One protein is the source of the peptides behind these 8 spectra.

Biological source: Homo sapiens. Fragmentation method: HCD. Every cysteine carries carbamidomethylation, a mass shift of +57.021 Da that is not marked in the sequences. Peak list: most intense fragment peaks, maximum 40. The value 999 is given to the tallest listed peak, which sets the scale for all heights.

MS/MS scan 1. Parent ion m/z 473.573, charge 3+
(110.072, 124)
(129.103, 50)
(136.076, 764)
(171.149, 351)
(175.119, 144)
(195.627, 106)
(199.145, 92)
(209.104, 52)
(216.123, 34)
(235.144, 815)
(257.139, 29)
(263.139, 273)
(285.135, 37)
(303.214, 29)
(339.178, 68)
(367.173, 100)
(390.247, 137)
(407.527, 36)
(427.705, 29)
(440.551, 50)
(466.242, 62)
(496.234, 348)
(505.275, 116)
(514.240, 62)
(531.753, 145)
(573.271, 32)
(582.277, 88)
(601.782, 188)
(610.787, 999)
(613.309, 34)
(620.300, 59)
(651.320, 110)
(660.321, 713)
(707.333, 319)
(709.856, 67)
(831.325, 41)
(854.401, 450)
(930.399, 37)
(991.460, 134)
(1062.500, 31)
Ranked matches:
1. VVGTAHFSDDSKR (99%)
Labelled peaks:
mz,ion
175.119,y1
303.214,y2
390.247,y3
195.627,y3^2+
505.275,y4
620.300,y5
707.333,y6
854.401,y7
427.705,y7^2+
991.460,y8
496.234,y8^2+
1062.500,y9
531.753,y9^2+
582.277,y10^2+
610.787,y11^2+
407.527,y11^3+
660.321,y12^2+
440.551,y12^3+
199.145,b2
573.271,y10-H2O^2+
601.782,y11-H2O^2+
651.320,y12-H2O^2+
171.149,a2
709.856,precursor^2+
209.104,int. AH
257.139,int. HF-CO
285.135,int. HF
367.173,int. GTAH
110.072,immonium H

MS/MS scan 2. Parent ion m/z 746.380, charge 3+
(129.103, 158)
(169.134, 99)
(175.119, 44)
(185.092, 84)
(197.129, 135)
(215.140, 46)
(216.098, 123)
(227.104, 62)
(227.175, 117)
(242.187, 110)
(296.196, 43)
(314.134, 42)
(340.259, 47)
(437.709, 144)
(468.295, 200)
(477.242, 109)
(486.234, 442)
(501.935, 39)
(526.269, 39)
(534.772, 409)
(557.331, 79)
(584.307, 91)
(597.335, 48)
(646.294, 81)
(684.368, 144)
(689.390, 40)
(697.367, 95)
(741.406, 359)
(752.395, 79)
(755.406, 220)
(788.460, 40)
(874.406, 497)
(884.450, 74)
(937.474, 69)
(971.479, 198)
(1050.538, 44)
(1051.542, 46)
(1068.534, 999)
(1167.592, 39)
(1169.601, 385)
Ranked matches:
1. PPHEANVEPVVPSEASEPVPR (99%)
Labelled peaks:
mz,ion
175.119,y1
468.295,y4
597.335,y5
684.368,y6
755.406,y7
884.450,y8
971.479,y9
1068.534,y10
534.772,y10^2+
1167.592,y11
584.307,y11^2+
646.294,b6
874.406,b8
437.709,b8^2+
486.234,b9^2+
1169.601,b11
477.242,y9-H2O^2+
169.134,int. PV-CO
185.092,int. PS
197.129,int. PV
227.104,int. EP
296.196,int. PVV
314.134,int. PSE

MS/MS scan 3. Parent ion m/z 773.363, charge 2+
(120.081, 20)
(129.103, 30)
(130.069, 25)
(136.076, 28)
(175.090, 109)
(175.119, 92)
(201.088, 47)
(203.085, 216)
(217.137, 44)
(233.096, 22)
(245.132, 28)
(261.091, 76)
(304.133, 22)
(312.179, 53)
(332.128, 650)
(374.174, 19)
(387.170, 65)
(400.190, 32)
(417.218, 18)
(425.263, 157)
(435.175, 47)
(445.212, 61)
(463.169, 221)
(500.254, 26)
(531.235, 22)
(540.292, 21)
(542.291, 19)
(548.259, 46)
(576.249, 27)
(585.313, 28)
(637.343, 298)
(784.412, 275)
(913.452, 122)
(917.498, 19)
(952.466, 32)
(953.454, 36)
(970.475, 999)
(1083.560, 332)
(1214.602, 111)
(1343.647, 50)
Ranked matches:
1. MAEMIGEFPDLHR (99%)
Labelled peaks:
mz,ion
175.119,y1
312.179,y2
425.263,y3
540.292,y4
637.343,y5
784.412,y6
913.452,y7
970.475,y8
1083.560,y9
1214.602,y10
1343.647,y11
203.085,b2
332.128,b3
463.169,b4
576.249,b5
952.466,y8-H2O
953.454,y8-NH3
175.090,a2
304.133,a3
435.175,a4
548.259,a5
201.088,int. AE
217.137,int. MI-CO
233.096,int. EM-CO
245.132,int. MI
261.091,int. EM
374.174,int. EMI
445.212,int. AEMI
120.081,immonium F

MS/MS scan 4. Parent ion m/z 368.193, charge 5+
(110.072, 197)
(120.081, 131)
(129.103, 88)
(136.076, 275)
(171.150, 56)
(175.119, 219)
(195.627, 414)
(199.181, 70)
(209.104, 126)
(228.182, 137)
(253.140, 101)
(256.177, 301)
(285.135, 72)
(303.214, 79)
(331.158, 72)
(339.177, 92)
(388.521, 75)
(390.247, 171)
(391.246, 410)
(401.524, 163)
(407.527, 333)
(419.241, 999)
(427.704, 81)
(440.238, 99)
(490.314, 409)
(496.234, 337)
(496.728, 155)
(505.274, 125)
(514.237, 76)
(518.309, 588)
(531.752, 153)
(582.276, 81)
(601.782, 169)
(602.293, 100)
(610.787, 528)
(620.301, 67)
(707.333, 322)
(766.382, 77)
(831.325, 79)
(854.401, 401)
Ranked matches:
1. RVYVVGTAHFSDDSKR (99%)
Labelled peaks:
mz,ion
175.119,y1
303.214,y2
390.247,y3
195.627,y3^2+
505.274,y4
253.140,y4^2+
620.301,y5
707.333,y6
854.401,y7
427.704,y7^2+
496.234,y8^2+
331.158,y8^3+
531.752,y9^2+
582.276,y10^2+
388.521,y10^3+
610.787,y11^2+
407.527,y11^3+
256.177,b2
419.241,b3
518.309,b4
602.293,y5-H2O
601.782,y11-H2O^2+
228.182,a2
391.246,a3
490.314,a4
209.104,int. AH
285.135,int. HF
110.072,immonium H
120.081,immonium F
136.076,immonium Y

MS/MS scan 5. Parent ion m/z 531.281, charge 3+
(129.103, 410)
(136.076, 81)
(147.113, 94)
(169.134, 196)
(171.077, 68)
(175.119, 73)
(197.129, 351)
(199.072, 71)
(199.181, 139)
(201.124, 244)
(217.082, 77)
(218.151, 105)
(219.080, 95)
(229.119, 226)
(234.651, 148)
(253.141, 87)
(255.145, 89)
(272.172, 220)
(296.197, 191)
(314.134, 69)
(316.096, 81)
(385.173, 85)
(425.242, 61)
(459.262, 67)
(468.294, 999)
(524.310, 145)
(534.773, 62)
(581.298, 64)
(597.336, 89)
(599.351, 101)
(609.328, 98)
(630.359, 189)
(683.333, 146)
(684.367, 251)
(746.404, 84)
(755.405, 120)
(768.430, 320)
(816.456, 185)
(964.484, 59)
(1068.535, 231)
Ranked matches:
1. VEPVVPSEASEPVPR (99%)
Labelled peaks:
mz,ion
175.119,y1
272.172,y2
468.294,y4
234.651,y4^2+
597.336,y5
684.367,y6
755.405,y7
1068.535,y10
534.773,y10^2+
229.119,b2
425.242,b4
524.310,b5
255.145,y2-NH3
201.124,a2
169.134,int. PV-CO
197.129,int. PV
199.072,int. SE-H2O
217.082,int. SE
296.197,int. PVV
314.134,int. PSE
385.173,int. PSEA
609.328,int. PVVPSE

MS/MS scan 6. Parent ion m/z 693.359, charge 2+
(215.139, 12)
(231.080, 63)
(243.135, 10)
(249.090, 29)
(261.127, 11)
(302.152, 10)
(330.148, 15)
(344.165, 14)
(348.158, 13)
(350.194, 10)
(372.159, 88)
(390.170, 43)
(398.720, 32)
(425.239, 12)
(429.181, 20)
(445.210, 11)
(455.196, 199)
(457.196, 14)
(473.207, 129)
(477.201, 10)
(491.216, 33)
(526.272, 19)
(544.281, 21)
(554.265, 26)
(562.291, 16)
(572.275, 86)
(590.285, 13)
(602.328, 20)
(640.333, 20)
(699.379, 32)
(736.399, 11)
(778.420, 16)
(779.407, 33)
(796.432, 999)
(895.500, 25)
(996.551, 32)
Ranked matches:
1. EIM[Oxidation]TVPPPSVSGR (99%)
Labelled peaks:
mz,ion
602.328,y6
699.379,y7
350.194,y7^2+
796.432,y8
398.720,y8^2+
895.500,y9
996.551,y10
243.135,b2
390.170,b3
491.216,b4
590.285,b5
778.420,y8-H2O
779.407,y8-NH3
372.159,b3-H2O
473.207,b4-H2O
572.275,b5-H2O
215.139,a2
562.291,a5
231.080,int. M[Oxidation]T-H2O
249.090,int. M[Oxidation]T
261.127,int. IM[Oxidation]
330.148,int. M[Oxidation]TV-H2O
348.158,int. M[Oxidation]TV
445.210,int. M[Oxidation]TVP

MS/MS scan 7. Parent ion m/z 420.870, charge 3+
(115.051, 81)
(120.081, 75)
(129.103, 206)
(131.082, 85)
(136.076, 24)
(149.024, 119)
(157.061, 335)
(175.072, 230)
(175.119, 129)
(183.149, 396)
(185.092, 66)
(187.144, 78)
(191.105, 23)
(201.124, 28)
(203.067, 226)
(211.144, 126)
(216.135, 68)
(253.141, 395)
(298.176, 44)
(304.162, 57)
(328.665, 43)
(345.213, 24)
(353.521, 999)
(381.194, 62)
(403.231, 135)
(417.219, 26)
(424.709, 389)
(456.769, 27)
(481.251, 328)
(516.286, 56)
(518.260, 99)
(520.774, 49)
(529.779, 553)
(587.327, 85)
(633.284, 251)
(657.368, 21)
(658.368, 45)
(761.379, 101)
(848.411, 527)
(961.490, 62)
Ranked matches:
1. SDPISKDDVER (90%)
Labelled peaks:
mz,ion
175.119,y1
304.162,y2
403.231,y3
518.260,y4
633.284,y5
761.379,y6
381.194,y6^2+
848.411,y7
424.709,y7^2+
961.490,y8
481.251,y8^2+
529.779,y9^2+
353.521,y9^3+
203.067,b2
520.774,y9-H2O^2+
175.072,a2
183.149,int. PI-CO
201.124,int. IS
211.144,int. PI
216.135,int. SK
298.176,int. PIS

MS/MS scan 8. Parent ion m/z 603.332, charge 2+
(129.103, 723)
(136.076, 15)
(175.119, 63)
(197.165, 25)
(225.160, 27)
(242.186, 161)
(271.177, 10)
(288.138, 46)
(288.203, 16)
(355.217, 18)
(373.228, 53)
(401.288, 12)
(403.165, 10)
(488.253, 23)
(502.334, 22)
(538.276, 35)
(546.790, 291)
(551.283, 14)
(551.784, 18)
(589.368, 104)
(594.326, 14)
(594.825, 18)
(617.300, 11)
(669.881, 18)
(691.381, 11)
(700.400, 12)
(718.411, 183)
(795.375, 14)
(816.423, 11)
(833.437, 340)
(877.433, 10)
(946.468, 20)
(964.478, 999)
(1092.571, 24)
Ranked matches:
1. LKMDESTLLR (99%)
Labelled peaks:
mz,ion
175.119,y1
288.203,y2
401.288,y3
502.334,y4
589.368,y5
718.411,y6
833.437,y7
964.478,y8
1092.571,y9
546.790,y9^2+
242.186,b2
373.228,b3
488.253,b4
617.300,b5
271.177,y2-NH3
700.400,y6-H2O
946.468,y8-H2O
538.276,y9-NH3^2+
225.160,b2-NH3
355.217,b3-H2O
594.326,precursor-H2O^2+
594.825,precursor-H2O^2+ 13C

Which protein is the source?
TraB domain-containing protein (TRABD, Q9H4I3).

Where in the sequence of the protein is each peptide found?
PPHEANVEPVVPSEASEPVPR (8-28), VEPVVPSEASEPVPR (14-28), RVYVVGTAHFSDDSKR (74-89), VVGTAHFSDDSKR (77-89), LKMDESTLLR (115-124), SDPISKDDVER (220-230), MAEMIGEFPDLHR (241-253), EIMTVPPPSVSGR (316-328).

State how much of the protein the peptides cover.
In residues: 84 of 376, or 22%.